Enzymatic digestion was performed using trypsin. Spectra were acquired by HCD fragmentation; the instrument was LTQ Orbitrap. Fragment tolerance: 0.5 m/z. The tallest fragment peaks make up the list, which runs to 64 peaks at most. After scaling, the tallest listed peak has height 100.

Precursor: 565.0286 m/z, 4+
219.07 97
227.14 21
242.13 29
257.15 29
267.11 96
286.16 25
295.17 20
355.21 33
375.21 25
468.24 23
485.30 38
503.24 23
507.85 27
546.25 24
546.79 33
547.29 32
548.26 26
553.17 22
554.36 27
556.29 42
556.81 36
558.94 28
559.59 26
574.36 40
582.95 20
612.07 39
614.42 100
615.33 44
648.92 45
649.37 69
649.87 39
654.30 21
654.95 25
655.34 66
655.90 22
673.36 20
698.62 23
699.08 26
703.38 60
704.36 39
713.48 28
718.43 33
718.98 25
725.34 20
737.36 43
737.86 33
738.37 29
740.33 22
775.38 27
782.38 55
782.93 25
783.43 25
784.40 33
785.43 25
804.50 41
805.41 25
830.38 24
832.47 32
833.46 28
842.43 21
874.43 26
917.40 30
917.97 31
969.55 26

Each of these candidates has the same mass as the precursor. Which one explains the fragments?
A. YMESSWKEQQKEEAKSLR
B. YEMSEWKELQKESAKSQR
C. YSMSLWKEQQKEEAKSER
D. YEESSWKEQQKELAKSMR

Candidate A: YMESSWKEQQKEEAKSLR.

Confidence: confident, 99%
What each peak is: 375.21 -> y3, 503.24 -> y4, 574.36 -> y5, 703.38 -> y6, 832.47 -> y7, 673.36 -> y11 2+, 737.36 -> y12 2+, 830.38 -> y13 2+, 874.43 -> y14 2+, 917.97 -> y15 2+, 612.07 -> y15 3+, 655.34 -> y16 3+, 295.17 -> b2, 784.40 -> b6, 649.37 -> b10 2+, 713.48 -> b11 2+, 842.43 -> b13 2+, 267.11 -> a2